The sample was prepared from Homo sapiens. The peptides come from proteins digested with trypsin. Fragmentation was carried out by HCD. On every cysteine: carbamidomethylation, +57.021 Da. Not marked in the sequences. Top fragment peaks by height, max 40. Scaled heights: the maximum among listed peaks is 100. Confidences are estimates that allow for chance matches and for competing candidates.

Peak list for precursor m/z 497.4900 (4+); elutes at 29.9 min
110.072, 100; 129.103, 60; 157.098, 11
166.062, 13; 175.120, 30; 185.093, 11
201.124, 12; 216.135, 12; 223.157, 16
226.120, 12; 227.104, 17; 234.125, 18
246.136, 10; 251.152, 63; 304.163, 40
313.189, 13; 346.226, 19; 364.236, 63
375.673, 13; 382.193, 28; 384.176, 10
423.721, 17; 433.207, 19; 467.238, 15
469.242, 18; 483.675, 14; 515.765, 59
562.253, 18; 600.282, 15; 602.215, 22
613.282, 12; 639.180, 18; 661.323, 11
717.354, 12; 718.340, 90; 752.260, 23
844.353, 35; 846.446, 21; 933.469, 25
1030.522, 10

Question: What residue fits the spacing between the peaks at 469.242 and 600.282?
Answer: That is a gap of 131.040, so it matches methionine (M) (residue mass 131.040).

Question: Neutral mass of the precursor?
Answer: Multiplying (m/z − 1.00728) by 4 gives a neutral mass of 1985.931 Da.

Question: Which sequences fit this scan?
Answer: KNPEMEDLPSKGVQ[Deamidated]EER
Probability correct: 90%
Other contenders: nothing close

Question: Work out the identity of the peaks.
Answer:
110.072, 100 ?; 129.103, 60 GV-28 internal; 157.098, 11 GV internal
166.062, 13 ?; 175.120, 30 y1; 185.093, 11 PS internal
201.124, 12 ?; 216.135, 12 SK internal; 223.157, 16 ?
226.120, 12 b2-17; 227.104, 17 PE internal; 234.125, 18 ?
246.136, 10 ?; 251.152, 63 ?; 304.163, 40 y2
313.189, 13 PSK internal; 346.226, 19 ?; 364.236, 63 ?
375.673, 13 ?; 382.193, 28 ?; 384.176, 10 ?
423.721, 17 y7^2; 433.207, 19 y3; 467.238, 15 y8^2
469.242, 18 b4; 483.675, 14 ?; 515.765, 59 y9^2
562.253, 18 y4; 600.282, 15 b5; 602.215, 22 PEMED internal
613.282, 12 ?; 639.180, 18 ?; 661.323, 11 y5
717.354, 12 ?; 718.340, 90 y6; 752.260, 23 ?
844.353, 35 b7; 846.446, 21 y7; 933.469, 25 y8
1030.522, 10 y9

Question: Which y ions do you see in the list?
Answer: y1, y2, y3, y4, y5, y6, y7, y8 and y9.